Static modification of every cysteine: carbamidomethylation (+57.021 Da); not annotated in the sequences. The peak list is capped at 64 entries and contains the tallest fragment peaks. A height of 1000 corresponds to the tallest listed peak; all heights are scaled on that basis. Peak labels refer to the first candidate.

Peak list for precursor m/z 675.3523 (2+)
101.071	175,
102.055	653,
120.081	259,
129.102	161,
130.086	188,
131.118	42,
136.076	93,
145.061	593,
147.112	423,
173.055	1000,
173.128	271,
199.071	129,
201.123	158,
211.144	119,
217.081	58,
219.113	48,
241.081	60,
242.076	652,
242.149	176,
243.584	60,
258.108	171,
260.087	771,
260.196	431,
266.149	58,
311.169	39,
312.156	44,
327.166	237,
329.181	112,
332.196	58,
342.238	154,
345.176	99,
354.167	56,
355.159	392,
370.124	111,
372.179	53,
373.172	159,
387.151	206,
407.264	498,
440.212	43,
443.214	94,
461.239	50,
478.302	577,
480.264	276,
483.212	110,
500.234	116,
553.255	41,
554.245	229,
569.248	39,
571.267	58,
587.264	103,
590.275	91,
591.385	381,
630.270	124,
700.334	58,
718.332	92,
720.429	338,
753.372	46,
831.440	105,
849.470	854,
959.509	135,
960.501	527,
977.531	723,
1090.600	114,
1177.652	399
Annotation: y1 = 147.112; y2 = 260.196; y3 = 407.264; y4 = 478.302; y5 = 591.385; y6 = 720.429; y7 = 849.470; y8 = 977.531; y10 = 1177.652; b1 = 173.055; b2 = 260.087; b3 = 373.172; b5 = 630.270; y1-H2O = 129.102; y1-NH3 = 130.086; y8-H2O = 959.509; y8-NH3 = 960.501; y8-H2O++ = 480.264; b2-H2O = 242.076; b3-H2O = 355.159; a1 = 145.061; a3 = 345.176; int(SL-CO) = 173.128; int(SL) = 201.123; int(AF) = 219.113; int(LQ) = 242.149; int(QE) = 258.108; int(SLQ-H2O) = 311.169; int(SLQ) = 329.181; int(IAF) = 332.196; int(EEI-H2O) = 354.167; int(EEI) = 372.179; int(QEE) = 387.151; int(EEIA) = 443.214; int(EIAF) = 461.239; int(LQEE) = 500.234; imm(Q) = 101.071; imm(E) = 102.055; imm(F) = 120.081
Rank 1: [+43.0058]-ESLQEEIAFLK
Conf.: 0.99
Modifications: carbamylation on the N-terminus | Molecular formula: C60H96N14O21 | Calculated mass: 1348.6874 Da | Error: +1.9 ppm | Matched intensity: 84% | Backbone bonds with an ion: 10 of 10 | Protein's organism: Homo sapiens | Order taken from the database: none

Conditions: Sample origin: Homo sapiens. Sample details: strain: HCA2-hTert; material: primary fibroblasts; genotype: ATG7 knockout; treatment: heavy SILAC labeling (13C6 Arg, 13C6 Lys); time: 6 days of labeling; medium: SILAC MEM with 15% dialyzed FBS; setting: confluent quiescent culture. MS2 fragmentation method: HCD.